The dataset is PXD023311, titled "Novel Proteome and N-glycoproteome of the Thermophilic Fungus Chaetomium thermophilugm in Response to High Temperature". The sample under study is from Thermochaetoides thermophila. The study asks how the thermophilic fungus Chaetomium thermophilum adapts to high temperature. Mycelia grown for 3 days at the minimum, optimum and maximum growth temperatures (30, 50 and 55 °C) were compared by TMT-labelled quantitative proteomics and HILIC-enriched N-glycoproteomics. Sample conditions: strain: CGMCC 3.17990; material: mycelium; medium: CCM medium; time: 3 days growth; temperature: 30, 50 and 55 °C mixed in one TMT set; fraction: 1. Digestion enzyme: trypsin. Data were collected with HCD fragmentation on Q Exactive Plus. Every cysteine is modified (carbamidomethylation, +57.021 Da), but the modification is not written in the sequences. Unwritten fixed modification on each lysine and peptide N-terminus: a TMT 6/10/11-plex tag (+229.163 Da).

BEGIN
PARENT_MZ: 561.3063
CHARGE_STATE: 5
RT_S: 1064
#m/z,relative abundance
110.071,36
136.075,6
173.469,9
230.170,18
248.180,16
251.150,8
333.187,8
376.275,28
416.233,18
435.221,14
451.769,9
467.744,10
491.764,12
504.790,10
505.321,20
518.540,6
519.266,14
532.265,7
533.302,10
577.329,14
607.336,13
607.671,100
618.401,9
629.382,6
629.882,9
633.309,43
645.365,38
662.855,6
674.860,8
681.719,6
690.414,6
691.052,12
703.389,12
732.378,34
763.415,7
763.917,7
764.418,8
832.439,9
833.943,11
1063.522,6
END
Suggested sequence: AN(deam)EKYPADKDIHVNWTGR
Chance of being right: 98%
Mods: deamidation on N2
Elemental formula: C117[13C]12H199N30[15N]3O36
Mass error: -4.2 ppm
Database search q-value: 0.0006
Protein's organism: Chaetomium thermophilum
Neutral mass: 2801.495 Da
Order not fixed by the main ion series: A1-N2, E3-K4, P6-D8, K9-D10, T16-R18
Assigned peaks: b10^3 607.671 | y5 633.309 | b11^3 645.365 | immonium H 110.071 | y6 732.378 | whole tag 230.170 | b2 416.233 | y7^2 435.221 | y4 519.266 | b12^3 691.052 | y8^2 491.764 | b5^2 533.302 | b4^2 451.769 | b8^2 674.860 | y3 333.187 | internal IH 251.150 | immonium Y 136.075